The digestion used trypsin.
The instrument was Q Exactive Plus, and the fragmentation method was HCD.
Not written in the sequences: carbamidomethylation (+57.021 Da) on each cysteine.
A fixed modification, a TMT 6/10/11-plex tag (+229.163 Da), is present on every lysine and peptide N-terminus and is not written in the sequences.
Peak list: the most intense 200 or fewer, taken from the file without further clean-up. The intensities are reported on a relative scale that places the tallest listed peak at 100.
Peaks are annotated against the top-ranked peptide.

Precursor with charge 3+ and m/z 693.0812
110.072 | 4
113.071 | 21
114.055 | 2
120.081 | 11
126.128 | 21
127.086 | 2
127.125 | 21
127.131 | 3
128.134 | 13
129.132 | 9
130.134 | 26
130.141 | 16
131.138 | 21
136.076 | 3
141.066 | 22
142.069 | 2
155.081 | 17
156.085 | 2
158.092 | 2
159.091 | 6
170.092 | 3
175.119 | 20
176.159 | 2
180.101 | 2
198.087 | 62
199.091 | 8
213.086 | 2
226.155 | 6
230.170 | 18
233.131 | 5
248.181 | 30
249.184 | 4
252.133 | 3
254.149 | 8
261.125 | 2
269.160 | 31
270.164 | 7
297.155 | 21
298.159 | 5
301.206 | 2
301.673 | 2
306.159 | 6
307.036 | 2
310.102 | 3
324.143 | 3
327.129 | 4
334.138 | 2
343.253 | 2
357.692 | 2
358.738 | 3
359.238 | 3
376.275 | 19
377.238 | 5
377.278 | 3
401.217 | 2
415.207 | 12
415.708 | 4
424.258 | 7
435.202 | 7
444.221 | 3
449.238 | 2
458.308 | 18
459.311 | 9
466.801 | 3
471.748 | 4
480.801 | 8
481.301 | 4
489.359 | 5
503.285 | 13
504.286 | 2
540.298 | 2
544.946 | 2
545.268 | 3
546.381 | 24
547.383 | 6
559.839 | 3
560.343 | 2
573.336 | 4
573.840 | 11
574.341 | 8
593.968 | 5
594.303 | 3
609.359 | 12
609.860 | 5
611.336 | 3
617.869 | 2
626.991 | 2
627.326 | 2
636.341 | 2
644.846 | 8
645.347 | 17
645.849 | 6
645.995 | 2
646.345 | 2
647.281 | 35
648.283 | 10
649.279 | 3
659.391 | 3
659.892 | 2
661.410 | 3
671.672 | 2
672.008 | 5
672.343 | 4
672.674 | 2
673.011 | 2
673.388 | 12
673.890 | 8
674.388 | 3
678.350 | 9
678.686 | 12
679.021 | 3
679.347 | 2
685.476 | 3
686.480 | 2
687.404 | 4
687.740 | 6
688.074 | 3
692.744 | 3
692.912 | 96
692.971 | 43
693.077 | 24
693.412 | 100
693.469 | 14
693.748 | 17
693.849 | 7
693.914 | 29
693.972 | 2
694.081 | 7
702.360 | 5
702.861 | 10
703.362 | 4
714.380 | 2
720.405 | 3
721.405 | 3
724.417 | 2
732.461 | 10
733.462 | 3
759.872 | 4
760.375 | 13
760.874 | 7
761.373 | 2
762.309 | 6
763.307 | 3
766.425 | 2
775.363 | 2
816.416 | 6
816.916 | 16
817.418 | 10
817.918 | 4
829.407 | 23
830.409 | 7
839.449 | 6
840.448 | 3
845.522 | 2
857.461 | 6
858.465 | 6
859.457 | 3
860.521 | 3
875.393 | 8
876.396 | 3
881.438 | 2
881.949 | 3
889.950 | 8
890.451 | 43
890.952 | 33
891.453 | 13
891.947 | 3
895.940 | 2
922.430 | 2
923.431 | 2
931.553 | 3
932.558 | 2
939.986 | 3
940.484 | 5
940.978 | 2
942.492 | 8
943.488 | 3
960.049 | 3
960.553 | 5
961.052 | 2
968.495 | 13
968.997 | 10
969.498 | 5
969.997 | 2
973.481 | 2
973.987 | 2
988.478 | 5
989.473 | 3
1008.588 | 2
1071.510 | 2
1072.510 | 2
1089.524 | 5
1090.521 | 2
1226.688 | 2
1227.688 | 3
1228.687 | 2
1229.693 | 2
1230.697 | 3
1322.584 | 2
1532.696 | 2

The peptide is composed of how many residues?
It contains 11 residues.

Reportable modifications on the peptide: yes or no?
Modifications to report: none.

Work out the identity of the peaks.
y1 +K (376.275); y2 +L (489.359); y3 +G (546.381); y4 +W (732.461); y5 +Q (860.521); y6 +A (931.553); b2++ +KE (358.738); b3++ +M (424.258); b4++ +I (480.801); b5++ +W (573.840); b6++ +A (609.359); b7++ +Q (673.388); b8++ +W (766.425); precursor-NH3+++ (687.404); precursor+++ (693.077); imm. W (159.091); tag ion (230.170); reporter (126.128); reporter (127.125); reporter (127.131); reporter (128.134); reporter (129.132); reporter (130.134); reporter (130.141); reporter (131.138); b2++ isotope (359.238); y1 isotope (377.278); b4++ isotope (481.301); y3 isotope (547.383); b5++ isotope (574.341); b6++ isotope (609.860); b7++ isotope (673.890); b7++ 2nd isotope (674.388); precursor-NH3+++ isotope (687.740); precursor-NH3+++ 2nd isotope (688.074); y4 isotope (733.462); y6 isotope (932.558)

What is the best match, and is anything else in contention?
KEMIWAQWGLK
ID confidence: confident, 99%
Another precursor seems to contribute: FYAIDAVK (2+, m/z 692.92): b2 (540.298); b3 (611.336); y4 (661.410); b4 (724.417); b5 (839.449); y7 (1008.588)